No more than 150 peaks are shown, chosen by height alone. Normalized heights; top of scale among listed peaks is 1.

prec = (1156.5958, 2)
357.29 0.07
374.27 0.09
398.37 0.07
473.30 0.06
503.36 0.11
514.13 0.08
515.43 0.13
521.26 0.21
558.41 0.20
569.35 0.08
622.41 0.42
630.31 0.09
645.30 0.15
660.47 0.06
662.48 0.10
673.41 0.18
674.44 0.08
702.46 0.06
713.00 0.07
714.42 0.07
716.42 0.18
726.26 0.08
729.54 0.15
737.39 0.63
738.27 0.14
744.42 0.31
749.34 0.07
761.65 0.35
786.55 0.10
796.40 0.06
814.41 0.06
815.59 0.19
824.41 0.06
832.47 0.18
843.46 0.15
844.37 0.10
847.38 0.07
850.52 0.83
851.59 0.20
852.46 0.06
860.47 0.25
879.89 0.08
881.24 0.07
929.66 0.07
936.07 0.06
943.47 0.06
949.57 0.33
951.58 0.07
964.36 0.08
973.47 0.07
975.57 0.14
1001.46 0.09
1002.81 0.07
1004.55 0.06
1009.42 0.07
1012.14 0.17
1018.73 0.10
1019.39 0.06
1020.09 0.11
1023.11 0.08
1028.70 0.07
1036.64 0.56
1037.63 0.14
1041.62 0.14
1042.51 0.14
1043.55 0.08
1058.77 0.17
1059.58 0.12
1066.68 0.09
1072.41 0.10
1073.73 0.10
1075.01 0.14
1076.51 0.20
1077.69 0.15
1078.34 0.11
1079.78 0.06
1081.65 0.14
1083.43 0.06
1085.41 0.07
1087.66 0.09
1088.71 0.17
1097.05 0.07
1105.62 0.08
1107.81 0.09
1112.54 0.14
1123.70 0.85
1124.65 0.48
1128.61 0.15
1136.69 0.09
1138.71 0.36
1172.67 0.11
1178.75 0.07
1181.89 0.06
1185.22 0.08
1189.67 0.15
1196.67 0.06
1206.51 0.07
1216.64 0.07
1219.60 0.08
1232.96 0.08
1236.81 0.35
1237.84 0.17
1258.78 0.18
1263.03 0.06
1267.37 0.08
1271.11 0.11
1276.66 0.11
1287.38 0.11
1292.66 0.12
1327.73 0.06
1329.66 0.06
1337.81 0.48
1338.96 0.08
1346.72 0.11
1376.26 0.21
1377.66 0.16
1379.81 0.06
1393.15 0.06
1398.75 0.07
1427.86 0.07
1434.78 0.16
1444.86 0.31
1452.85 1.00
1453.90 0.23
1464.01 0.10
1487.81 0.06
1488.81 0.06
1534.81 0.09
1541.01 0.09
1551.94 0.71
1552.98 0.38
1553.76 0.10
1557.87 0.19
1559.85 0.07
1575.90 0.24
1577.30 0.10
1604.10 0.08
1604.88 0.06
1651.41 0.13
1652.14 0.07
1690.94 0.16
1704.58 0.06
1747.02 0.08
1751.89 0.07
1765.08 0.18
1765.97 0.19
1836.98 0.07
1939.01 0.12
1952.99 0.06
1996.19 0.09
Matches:
#1 VFLGMNVVDTLSSVLDTM(ox)GVAK, 0.99
Modified residues: oxidation on M18; Precursor mass error: -1.4 ppm; Intensity explained: 58%; Backbone bonds with an ion: 16 of 21; Precursor neutral mass: 2311.177 Da; Order not fixed by the main ion series: V1-L3, G4-M5, V20-K22
Explained peaks:
374.27  y4
521.26  y5
622.41  y6
737.39  y7
850.52  y8
949.57  y9
1036.64  y10
1123.70  y11
1236.81  y12
1337.81  y13
1452.85  y14
1551.94  y15
1765.08  y17
1952.99  y19
662.48  b6
761.65  b7
860.47  b8
975.57  b9
1076.51  b10
1189.67  b11
1276.66  b12
1575.90  b15
1690.94  b16
1939.01  b18
1996.19  b19
357.29  y4-NH3
503.36  y5-H2O
1105.62  y11-H2O
1534.81  y15-NH3
1747.02  y17-H2O
645.30  b6-NH3
744.42  b7-NH3
843.46  b8-NH3
1172.67  b11-NH3
1258.78  b12-H2O
1346.72  b13-NH3
1444.86  b14-H2O
1557.87  b15-H2O
832.47  y8-H2O or a8
738.27  y7 13C
844.37  b8-NH3 13C
851.59  y8 13C
1037.63  y10 13C
1077.69  b10 13C
1124.65  y11 13C
1237.84  y12 13C
1338.96  y13 13C
1453.90  y14 13C
1552.98  y15 13C
1765.97  y17 13C

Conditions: Sample: Cutibacterium granulosum DSM 20700. The peptides result from digestion with trypsin. Acquisition details: instrument Orbitrap Fusion Lumos, fragmentation CID. Fragments were measured at unit resolution, so match them within 0.5 m/z.